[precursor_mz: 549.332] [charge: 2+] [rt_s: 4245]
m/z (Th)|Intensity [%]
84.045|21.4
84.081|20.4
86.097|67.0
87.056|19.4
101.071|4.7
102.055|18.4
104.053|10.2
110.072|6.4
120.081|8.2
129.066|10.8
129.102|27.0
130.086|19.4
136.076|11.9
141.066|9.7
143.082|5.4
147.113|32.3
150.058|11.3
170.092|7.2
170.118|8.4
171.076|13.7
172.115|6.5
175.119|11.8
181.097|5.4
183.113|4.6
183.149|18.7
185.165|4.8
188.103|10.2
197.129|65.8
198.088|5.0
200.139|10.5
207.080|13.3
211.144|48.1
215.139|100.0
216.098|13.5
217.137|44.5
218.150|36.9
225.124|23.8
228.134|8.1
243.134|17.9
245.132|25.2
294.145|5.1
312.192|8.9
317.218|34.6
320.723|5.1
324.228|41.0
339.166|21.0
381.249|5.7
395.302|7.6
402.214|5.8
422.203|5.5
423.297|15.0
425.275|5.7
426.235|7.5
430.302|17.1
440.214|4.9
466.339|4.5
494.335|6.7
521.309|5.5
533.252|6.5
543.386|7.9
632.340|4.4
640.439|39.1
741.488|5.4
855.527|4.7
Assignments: 215.139: a(2)+; 86.097: imm L/I; 211.144: internal PL; 324.228: internal PLI; 640.439: y(6)+; 218.150: y(2)+; 317.218: y(3)+; 147.113: y(1)+; 129.102: y(1)-H2O+; 225.124: b(2)-H2O+; 84.045: imm E-H2O; 339.166: b(3)-H2O+; 84.081: imm K-NH3; 130.086: y(1)-NH3+; 87.056: imm N; 183.149: internal PL-CO; 102.055: a(1)+; 243.134: b(2)+; 430.302: y(4)+; 423.297: internal PLIV; 216.098: internal NT; 200.139: y(2)-H2O+; 188.103: internal NT-CO; 312.192: internal TPL; 228.134: internal LN; 543.386: y(5)+; 426.235: internal LNTP; 494.335: internal PLIVA; 425.275: internal TPLI; 741.488: y(7)+; 320.723: y(6)++; 198.088: internal NT-H2O; 440.214: b(4)-H2O+; 855.527: y(8)+
Best hit: ELNTPLIVAK (confidence 0.99)
Bonds covered: 8 of 9 | Organism: Staphylococcus aureus | Stretches of unproven order: E1-L2

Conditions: The sample material stems from Staphylococcus aureus. Sample conditions: strain: SA191REV (sequence type 239); material: cells; medium: LB. The proteins were cleaved with trypsin. Spectra were acquired on Q Exactive HF.